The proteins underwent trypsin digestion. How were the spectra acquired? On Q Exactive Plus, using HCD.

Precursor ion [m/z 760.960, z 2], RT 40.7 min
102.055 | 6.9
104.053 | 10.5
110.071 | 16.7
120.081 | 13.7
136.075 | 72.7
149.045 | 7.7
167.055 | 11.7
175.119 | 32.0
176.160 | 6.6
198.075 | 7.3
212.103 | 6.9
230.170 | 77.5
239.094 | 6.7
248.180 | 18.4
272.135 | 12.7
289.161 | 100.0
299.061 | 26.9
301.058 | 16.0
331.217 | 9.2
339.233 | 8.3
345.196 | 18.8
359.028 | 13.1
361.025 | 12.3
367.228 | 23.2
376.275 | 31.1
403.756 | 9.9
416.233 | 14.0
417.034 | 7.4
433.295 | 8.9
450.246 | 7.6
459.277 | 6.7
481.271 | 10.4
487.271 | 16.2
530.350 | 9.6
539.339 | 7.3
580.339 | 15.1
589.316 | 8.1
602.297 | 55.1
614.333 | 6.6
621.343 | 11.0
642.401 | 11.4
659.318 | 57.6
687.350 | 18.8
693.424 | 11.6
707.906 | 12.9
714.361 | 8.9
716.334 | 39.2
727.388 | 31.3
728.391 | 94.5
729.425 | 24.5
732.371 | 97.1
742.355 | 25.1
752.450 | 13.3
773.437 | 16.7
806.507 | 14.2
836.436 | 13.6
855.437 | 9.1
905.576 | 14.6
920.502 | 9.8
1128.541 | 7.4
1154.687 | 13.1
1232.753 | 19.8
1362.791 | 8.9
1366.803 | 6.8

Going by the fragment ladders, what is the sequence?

Precursor at m/z 760.960 and 2+, hence neutral mass 1519.905 Da.

With water plus a proton (19.018) as the starting point, the y ladder from the C-terminus reads:
y1 175.119: +156.101 = R
y2 289.161: +114.042 = N
y? 1154.687: +865.526 = a stretch that the mass alone does not identify
Beyond the last y ion, up to the whole peptide (MH+): 366.23 = H with the terminal +229.16

b-ion ladder, read starting at the N-terminus, from a single proton (1.007):
b1 367.228: +366.221 = H with the terminal +229.16
b2 481.271: +114.043 = N
b3 580.339: +99.068 = V
b4 693.424: +113.085 = L/I
b5 806.507: +113.083 = L/I
b6 905.576: +99.069 = V
b? 1232.753: +327.177 = a stretch that the mass alone does not identify
From: last b ion; to: whole peptide (MH+ - H2O); difference: 270.15 = a gap that may be N + R (this step gives no order)

These steps get as far as (+229.16)-HNVLLV<gap 327.177>NR, leaving the gaps open. Leu and Ile weigh the same, so both are written L.

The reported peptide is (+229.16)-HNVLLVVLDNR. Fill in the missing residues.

VLD accounts for the 327.177 gap (calc. 327.179).
The whole peptide comes to 1519.904 Da, against 1519.905 measured.

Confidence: near certain, 99%
Identified fragments: 110.071 imm(H) | 175.119 y1 | 230.170 intact tag | 272.135 y2-NH3 | 289.161 y2 | 339.233 a1 | 367.228 b1 | 403.756 b5 2+ | 481.271 b2 | 580.339 b3 | 693.424 b4 | 752.450 prec-NH3 2+ | 806.507 b5 | 905.576 b6 | 1154.687 y10 | 1232.753 b9